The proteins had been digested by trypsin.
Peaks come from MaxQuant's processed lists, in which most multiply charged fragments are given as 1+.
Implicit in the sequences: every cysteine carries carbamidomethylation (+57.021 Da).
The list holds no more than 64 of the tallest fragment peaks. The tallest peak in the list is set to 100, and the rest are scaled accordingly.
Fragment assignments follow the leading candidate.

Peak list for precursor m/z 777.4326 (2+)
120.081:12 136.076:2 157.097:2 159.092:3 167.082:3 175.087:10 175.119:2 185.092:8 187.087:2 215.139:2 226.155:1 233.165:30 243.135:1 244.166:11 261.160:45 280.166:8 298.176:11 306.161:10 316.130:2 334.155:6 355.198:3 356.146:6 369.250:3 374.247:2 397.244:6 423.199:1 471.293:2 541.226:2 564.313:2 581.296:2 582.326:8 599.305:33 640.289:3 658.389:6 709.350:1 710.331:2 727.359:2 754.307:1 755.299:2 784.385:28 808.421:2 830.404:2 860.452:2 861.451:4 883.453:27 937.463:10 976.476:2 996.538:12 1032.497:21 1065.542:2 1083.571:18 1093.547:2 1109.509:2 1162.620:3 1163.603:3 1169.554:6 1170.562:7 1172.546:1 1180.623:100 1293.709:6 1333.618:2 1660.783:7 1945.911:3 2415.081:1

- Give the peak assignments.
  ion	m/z
y2 +PK	244.166
y5 +PEE	599.305
y6 +Q	727.359
y7 +G	784.385
y8 +V	883.453
y9 +I	996.538
y10 +S	1083.571
y11 +P	1180.623
y12 +I	1293.709
b2 +FL	261.160
b3 +I	374.247
b4 +P	471.293
y2-H2O	226.155
y3-H2O	355.198
y5-H2O	581.296
y6-H2O	709.350
y6-NH3	710.331
y11-H2O	1162.620
y11-NH3	1163.603
a2	233.165
internal VG	157.097
internal PS-H2O	167.082
internal PS	185.092
internal IPS-H2O	280.166
internal IPS	298.176
internal PEE	356.146
internal PSIV	397.244
internal PSIVGQ	582.326
immonium F	120.081

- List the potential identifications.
  1. FLIPSIVGQPEEPK | high

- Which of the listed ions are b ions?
  b2, b3 and b4.

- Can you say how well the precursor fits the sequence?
  Error in ppm: +0.4 (calculated m/z 777.4323).

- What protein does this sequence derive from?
  Glutathione S-transferase theta-1-like (LOC113501724, A0A7E5WE58, Trichoplusia ni), residues 118 to 131.

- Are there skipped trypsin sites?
  No.